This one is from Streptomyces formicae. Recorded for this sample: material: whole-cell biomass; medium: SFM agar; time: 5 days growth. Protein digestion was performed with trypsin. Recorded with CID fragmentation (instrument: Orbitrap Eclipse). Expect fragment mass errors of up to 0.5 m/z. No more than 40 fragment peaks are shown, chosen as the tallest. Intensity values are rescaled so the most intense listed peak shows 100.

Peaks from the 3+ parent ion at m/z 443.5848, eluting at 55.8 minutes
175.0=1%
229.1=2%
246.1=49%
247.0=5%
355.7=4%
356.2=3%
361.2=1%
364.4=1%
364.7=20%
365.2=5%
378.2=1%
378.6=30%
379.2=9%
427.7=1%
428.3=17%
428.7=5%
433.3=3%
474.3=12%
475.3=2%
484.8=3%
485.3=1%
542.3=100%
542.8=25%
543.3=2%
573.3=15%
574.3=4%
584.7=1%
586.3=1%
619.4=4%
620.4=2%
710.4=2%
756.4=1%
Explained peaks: 246.1 y2+ | 474.3 y4+ | 573.3 y5+ | 710.4 y6+ | 355.7 y6++ | 433.3 b1+ | 619.4 b2+ | 378.6 b3++ | 428.3 b4++ | 484.8 b5++ | 542.3 b6++ | 475.3 y4+ 13C | 574.3 y5+ 13C | 620.4 b2+ 13C
Peptide call: [+304.2071]-QWHVIDAR
P(correct): 99%
Alternatives: none found
Formula: C54[13C]7H94N16[15N]2O15
Calculated monoisotopic mass: 1327.7322 Da
Protein match: Large ribosomal subunit protein uL13 (rplM, A0A291QEI3)
Position in protein: 14-21
Species: Streptomyces formicae
Residues whose order the peaks leave open: A7-R8